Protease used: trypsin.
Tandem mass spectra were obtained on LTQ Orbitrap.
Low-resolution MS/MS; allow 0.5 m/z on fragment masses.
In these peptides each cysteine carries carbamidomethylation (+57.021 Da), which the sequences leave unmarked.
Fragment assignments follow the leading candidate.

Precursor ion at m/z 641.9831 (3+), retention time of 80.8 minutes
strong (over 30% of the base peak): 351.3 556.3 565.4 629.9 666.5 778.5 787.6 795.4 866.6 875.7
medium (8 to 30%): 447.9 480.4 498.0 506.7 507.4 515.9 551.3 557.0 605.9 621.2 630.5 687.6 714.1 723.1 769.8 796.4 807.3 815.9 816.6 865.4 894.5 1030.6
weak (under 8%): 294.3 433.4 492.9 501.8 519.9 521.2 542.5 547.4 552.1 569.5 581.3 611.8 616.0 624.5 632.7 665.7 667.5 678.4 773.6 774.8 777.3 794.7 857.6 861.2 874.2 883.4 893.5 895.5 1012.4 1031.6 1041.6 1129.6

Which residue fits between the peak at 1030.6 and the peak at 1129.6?
The gap amounts to 99.0; the matching residue is valine (V) at residue mass 99.1.

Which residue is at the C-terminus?
Residue: arginine (R).

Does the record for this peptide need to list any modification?
Yes. Mods: a heavy SILAC label on R18.

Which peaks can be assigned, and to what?
294.3 y2, 351.3 y3, 447.9 y8^2, 480.4 y4, 506.7 b10-H2O^2, 515.9 b10^2, 551.3 y5, 581.3 b5, 629.9 b12^2, 666.5 y6, 667.5 y6 iso1, 687.6 b13^2, 714.1 b14-H2O^2, 723.1 b14^2, 787.6 b15^2, 795.4 y7, 815.9 b16^2, 865.4 b9-H2O, 883.4 b9, 894.5 y8, 895.5 y8 iso1, 1030.6 b10, 1031.6 b10 iso1, 1041.6 y9, 1129.6 b11

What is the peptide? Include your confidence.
{"VHACIGGTSFVEDAEGLR[Label:13C(6)]": "99%"}

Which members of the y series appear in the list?
y2, y3, y4, y5, y6, y7, y8 and y9.

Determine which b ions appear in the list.
b5, b9, b10, b11, b12, b13, b14, b15 and b16.

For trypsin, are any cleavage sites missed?
Missed cleavages: none.

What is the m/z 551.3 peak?
Ion: y5. m/z: 551.3. Corresponds to the last 5 residues (AEGLR), charge 1+.